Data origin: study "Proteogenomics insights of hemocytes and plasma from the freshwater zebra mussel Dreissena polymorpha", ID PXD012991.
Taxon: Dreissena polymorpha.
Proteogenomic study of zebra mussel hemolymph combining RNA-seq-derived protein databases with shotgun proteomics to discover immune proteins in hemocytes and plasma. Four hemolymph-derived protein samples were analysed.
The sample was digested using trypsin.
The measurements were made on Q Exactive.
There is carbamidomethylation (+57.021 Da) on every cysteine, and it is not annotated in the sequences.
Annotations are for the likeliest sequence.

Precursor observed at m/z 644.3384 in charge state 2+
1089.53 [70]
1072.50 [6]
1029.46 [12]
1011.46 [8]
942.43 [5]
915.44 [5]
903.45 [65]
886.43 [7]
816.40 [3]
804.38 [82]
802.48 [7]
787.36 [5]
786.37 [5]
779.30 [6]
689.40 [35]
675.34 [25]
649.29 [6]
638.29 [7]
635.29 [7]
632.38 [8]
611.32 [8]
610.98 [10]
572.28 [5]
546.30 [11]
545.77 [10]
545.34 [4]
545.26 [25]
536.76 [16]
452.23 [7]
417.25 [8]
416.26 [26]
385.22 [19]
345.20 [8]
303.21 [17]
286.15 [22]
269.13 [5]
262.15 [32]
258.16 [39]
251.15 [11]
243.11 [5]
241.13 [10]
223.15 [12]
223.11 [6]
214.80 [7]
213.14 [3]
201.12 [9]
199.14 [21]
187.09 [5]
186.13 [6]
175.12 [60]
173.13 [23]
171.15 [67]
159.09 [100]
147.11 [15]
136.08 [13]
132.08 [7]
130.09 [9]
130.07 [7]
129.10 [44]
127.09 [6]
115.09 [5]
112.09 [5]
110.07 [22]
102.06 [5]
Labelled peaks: 159.09 Imm-W | 804.38 y6 | 1089.53 y8 | 171.15 a2 | 903.45 y7 | 175.12 y1 | 258.16 int(VW-CO) | 675.34 y5 | 545.26 y8^2 | 286.15 int(VW) | 199.14 b2 | 385.22 b3 | 303.21 y2 | 536.76 y8-NH3^2 | 546.30 y4 | 886.43 y7-NH3 | 452.23 y7^2 | 1072.50 y8-NH3 | 786.37 y6-H2O | 112.09 Imm-R-NH3 | 787.36 y6-NH3 | 102.06 Imm-E
Candidate: VVWVEENEKR 99%
PTMs: none
Calculated mass: 1286.6619 Da
Bonds covered: 7 of 9
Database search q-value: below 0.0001
Protein: RNA helicase (DPMN_135998, A0A9D4JDD9)
Position in protein: 533-542
Protein's organism: Dreissena polymorpha
Precursor neutral mass: 1286.662 Da